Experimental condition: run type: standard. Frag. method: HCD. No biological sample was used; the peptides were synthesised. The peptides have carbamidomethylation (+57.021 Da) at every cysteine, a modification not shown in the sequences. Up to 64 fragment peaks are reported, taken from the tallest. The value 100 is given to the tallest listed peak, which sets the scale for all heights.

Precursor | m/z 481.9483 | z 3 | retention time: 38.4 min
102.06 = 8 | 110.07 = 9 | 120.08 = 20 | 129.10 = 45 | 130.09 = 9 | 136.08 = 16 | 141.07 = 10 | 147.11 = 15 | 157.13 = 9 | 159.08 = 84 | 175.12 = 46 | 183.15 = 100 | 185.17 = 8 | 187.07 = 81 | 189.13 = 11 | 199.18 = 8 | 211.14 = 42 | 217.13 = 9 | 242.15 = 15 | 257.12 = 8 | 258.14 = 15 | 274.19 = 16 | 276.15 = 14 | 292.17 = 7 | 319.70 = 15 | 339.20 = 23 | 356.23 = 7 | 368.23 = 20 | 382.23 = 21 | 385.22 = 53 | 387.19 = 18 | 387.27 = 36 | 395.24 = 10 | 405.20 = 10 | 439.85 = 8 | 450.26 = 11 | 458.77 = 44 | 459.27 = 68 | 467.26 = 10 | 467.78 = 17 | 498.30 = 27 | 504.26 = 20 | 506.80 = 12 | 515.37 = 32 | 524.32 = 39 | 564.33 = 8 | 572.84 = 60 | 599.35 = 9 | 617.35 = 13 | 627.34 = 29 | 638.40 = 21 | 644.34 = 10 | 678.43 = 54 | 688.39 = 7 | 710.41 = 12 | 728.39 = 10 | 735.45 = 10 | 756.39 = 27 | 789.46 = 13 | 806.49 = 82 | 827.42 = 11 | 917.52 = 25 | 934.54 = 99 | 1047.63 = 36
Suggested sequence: DALPLQQYKLVR, 99%
Mass error: -1.0 ppm; Intensity explained: 64%; Precursor neutral mass: 1442.823 Da; Residues whose order the peaks leave open: D1-A2
Matched peaks:
102.06 = 8 none | 110.07 = 9 none | 120.08 = 20 none | 129.10 = 45 none | 130.09 = 9 none | 136.08 = 16 imm(Y) | 141.07 = 10 none | 147.11 = 15 none | 157.13 = 9 none | 159.08 = 84 a2 | 175.12 = 46 y1 | 183.15 = 100 internal LP-CO | 185.17 = 8 none | 187.07 = 81 b2 | 189.13 = 11 none | 199.18 = 8 none | 211.14 = 42 internal LP | 217.13 = 9 none | 242.15 = 15 internal LQ | 257.12 = 8 internal QQ | 258.14 = 15 none | 274.19 = 16 y2 | 276.15 = 14 none | 292.17 = 7 internal YK | 319.70 = 15 none | 339.20 = 23 internal PLQ | 356.23 = 7 none | 368.23 = 20 none | 382.23 = 21 y9^3 | 385.22 = 53 none | 387.19 = 18 none | 387.27 = 36 y3 | 395.24 = 10 y6-NH3^2 | 405.20 = 10 none | 439.85 = 8 none | 450.26 = 11 none | 458.77 = 44 none | 459.27 = 68 y7-NH3^2 | 467.26 = 10 internal PLQQ | 467.78 = 17 y7^2 | 498.30 = 27 none | 504.26 = 20 none | 506.80 = 12 none | 515.37 = 32 y4 | 524.32 = 39 y8^2 | 564.33 = 8 y9-NH3^2 | 572.84 = 60 y9^2 | 599.35 = 9 none | 617.35 = 13 none | 627.34 = 29 none | 638.40 = 21 none | 644.34 = 10 none | 678.43 = 54 y5 | 688.39 = 7 none | 710.41 = 12 none | 728.39 = 10 none | 735.45 = 10 none | 756.39 = 27 none | 789.46 = 13 y6-NH3 | 806.49 = 82 y6 | 827.42 = 11 none | 917.52 = 25 y7-NH3 | 934.54 = 99 y7 | 1047.63 = 36 y8